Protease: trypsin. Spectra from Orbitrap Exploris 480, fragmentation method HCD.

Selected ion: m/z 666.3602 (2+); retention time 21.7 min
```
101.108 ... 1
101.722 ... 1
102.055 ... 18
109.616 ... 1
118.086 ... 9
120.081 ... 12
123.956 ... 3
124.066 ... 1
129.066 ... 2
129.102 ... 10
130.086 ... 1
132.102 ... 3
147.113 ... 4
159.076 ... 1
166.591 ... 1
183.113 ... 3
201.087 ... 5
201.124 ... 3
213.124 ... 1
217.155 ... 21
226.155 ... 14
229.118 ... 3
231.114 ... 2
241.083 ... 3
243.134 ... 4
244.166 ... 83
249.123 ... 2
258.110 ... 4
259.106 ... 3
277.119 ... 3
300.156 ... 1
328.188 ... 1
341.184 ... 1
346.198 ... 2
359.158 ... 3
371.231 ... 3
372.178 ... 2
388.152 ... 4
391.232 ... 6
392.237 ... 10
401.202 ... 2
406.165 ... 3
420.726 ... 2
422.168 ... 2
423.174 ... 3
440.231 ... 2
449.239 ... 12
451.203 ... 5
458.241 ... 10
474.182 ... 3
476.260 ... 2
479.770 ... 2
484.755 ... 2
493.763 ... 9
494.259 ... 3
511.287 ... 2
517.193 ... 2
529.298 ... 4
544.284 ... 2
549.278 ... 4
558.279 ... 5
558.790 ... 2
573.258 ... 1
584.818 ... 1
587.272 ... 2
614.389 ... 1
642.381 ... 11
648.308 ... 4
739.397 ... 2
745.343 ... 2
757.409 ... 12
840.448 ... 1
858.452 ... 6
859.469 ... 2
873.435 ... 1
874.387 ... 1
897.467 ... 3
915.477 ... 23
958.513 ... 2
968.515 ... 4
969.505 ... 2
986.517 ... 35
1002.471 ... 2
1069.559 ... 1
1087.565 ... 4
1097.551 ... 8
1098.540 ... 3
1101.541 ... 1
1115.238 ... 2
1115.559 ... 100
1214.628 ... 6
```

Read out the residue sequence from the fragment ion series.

Precursor: m/z 666.3602; charge: 2+; neutral mass: 1330.706 Da.

y series, C-terminal end first, starting from the mass of water plus a proton (19.018):
y1 118.086: +99.068 = V
y2 217.155: +99.069 = V
y3 346.198: +129.043 = E
Last y ion to MH+: 985.52 = an unread stretch

b series (read from the N-terminus; start 1.007, a proton):
b 371.231: +370.224 = an unread stretch
b 529.298: +158.067 = a gap, perhaps A + S, or G + T
b 642.381: +113.083 = L/I
b 757.409: +115.028 = D
b 858.452: +101.043 = T
b 915.477: +57.025 = G
b 986.517: +71.040 = A
b 1115.559: +129.042 = E
b 1214.628: +99.069 = V
From the last b ion to the whole peptide (MH+, less water): 99.07 = V

These singly charged ions give only part of the sequence: [370.224 Da][158.067 Da]LDTGAEVV. Mass does not tell L from I, so L stands for either.

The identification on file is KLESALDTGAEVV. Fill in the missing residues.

370.224 Da is KLE, whose residues add up to 370.222.
158.067 Da is SA, whose residues add up to 158.069.
Calculated mass 1330.698 Da; observed 1330.706 Da.

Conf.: confident, 99%
Matched peaks:
m/z 101.108: a1
m/z 102.055: imm. E
m/z 118.086: y1
m/z 129.066: internal GA
m/z 159.076: internal SA
m/z 201.087: internal AE
m/z 201.124: internal LD-CO
m/z 217.155: y2
m/z 229.118: internal LD
m/z 243.134: internal LE
m/z 258.110: internal GAE
m/z 300.156: internal ALD
m/z 328.188: y3-H2O
m/z 346.198: y3
m/z 359.158: internal TGAE
m/z 371.231: b3
m/z 401.202: internal LESA
m/z 420.726: b8-H2O^2
m/z 449.239: b9-H2O^2
m/z 458.241: b9^2
m/z 484.755: b10-H2O^2
m/z 493.763: b10^2
m/z 511.287: b5-H2O
m/z 529.298: b5
m/z 549.278: b11-H2O^2
m/z 558.279: b11^2
m/z 614.389: a6
m/z 642.381: b6
m/z 739.397: b7-H2O
m/z 757.409: b7
m/z 840.448: b8-H2O
m/z 858.452: b8
m/z 897.467: b9-H2O
m/z 915.477: b9
m/z 968.515: b10-H2O
m/z 986.517: b10
m/z 1087.565: a11
m/z 1097.551: b11-H2O
m/z 1098.540: b11-NH3
m/z 1115.559: b11
m/z 1214.628: b12